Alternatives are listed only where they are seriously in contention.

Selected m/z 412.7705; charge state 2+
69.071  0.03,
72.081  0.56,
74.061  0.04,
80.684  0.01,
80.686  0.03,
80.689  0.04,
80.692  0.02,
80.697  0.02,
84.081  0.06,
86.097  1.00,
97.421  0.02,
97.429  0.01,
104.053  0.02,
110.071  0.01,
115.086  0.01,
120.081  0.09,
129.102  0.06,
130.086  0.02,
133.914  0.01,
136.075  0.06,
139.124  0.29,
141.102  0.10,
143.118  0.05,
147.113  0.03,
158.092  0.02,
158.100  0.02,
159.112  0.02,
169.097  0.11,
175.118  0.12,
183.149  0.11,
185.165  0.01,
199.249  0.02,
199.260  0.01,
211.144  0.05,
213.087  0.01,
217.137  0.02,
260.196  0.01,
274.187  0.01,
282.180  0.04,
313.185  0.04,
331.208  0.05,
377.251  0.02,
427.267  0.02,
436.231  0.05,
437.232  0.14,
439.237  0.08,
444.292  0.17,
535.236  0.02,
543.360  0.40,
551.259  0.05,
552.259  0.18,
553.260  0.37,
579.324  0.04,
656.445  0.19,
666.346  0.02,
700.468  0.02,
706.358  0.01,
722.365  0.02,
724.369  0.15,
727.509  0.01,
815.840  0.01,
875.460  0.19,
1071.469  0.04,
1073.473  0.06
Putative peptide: APIVIGVR (99%)
Mods: none
Formula: C38H69N11O9
Monoisotopic mass: 823.5280 Da
Backbone bonds with an ion: 7 of 7
Species: Schistosoma mansoni
Measured neutral mass: 823.526 Da
Residues the ladder does not order: none
Matched peaks: y1 175.118, y2 274.187, y3 331.208, y4 444.292, y5 543.360, y6 656.445, y7^2+ 377.251, b2 169.097, b3 282.180, y1-NH3 158.092, y4-NH3 427.267, a2 141.102, internal-PI-CO 183.149, internal-PI 211.144, immonium V 72.081, immonium L/I 86.097

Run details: Material from Schistosoma mansoni was analysed. The sample: material: esophageal fragment of adult worm; time: adult, 45 days after mouse infection. Enzyme: trypsin. The mass spectrometer used for acquisition was Q Exactive HF.